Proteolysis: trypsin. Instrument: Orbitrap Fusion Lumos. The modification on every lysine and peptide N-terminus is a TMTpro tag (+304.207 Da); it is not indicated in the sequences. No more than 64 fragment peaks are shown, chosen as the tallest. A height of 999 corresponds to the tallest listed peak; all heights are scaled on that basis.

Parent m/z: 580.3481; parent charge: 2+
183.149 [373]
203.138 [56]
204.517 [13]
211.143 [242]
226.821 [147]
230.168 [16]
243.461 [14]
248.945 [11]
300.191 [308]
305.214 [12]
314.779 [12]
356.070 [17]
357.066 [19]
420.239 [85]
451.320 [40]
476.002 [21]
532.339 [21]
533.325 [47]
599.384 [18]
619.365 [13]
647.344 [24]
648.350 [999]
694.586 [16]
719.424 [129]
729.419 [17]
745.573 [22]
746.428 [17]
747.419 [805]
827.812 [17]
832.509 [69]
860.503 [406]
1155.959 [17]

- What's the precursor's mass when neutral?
  Using (m/z − 1.00728) × 2, the mass is 1158.682 Da.

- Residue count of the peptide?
  8 residues.

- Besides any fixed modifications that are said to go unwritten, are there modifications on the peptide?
  No modifications to list.

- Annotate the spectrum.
  203.138 y2+ +IA | 300.191 y3+ +P | 420.239 b1+ +D | 533.325 b2+ +L | 648.350 b3+ +D | 747.419 b4+ +V | 860.503 b5+ +L | 719.424 a4+ | 832.509 a5+ | 183.149 int(LP-CO) | 211.143 int(LP) | 305.214 cleaved tag

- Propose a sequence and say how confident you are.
  #1 DLDVLPIA [99%]

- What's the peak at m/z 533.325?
  m/z 533.325 is assigned as b2+, that is, the first 2 residues (DL), charge 1+.

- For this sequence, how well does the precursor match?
  Calculated m/z 580.3483 implies an error of -0.4 ppm.

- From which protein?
  Redox-sensitive transcriptional activator (oxyR, Q6MK93), residues 312 to 319.

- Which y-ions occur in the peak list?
  y2 and y3.